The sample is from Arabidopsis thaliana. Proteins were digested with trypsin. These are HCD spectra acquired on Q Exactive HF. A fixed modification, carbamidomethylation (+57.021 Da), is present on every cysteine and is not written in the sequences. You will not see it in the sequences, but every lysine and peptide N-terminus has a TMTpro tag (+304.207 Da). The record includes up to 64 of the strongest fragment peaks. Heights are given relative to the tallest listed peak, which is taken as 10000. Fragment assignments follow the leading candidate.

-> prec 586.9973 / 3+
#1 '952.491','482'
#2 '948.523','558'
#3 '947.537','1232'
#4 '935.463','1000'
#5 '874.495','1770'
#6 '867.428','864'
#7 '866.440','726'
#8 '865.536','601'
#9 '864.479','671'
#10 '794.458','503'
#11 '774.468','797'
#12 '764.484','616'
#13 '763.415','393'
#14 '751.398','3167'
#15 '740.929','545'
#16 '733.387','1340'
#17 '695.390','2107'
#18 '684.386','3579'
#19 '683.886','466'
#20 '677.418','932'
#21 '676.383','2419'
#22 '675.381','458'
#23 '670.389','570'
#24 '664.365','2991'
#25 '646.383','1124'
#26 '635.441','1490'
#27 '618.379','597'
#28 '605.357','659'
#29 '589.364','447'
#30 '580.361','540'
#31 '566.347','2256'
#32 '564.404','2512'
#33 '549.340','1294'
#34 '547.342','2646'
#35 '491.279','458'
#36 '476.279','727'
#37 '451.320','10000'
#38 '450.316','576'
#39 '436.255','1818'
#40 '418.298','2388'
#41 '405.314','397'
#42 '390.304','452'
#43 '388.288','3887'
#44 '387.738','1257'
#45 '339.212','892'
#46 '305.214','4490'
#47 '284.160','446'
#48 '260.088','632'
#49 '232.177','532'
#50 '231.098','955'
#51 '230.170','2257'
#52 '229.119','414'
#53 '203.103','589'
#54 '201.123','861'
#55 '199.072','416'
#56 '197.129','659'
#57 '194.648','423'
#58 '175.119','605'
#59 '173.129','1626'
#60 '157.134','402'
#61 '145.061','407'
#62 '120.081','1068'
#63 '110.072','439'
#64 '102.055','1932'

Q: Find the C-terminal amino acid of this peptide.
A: Lysine, written K.

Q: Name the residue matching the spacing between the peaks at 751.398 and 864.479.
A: gap=113.081; residue=leucine or isoleucine (L/I); residue mass=113.084

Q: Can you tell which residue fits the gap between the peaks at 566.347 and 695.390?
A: The residue mass of glutamate (E) is 129.043, which matches the gap of 129.043.

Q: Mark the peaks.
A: 451.320 [y1+ +K] | 566.347 [y2+ +D] | 695.390 [y3+ +E] | 794.458 [y4+ +V] | 436.255 [b1+ +M] | 549.340 [b2+ +I] | 664.365 [b3+ +D] | 751.398 [b4+ +S] | 864.479 [b5+ +L] | 733.387 [b4-H2O+] | 102.055 [immonium E] | 305.214 [whole tag]

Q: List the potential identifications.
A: MIDSLTVEDK - 99%
Probable co-eluting peptide: GNLGIDLPPEK/3 at m/z 587.68, with 476.279 [b2+] | 580.361 [y2+] | 589.364 [b3+] | 646.383 [b4+] | 677.418 [y3+] | 774.468 [y4+] | 874.495 [b6+]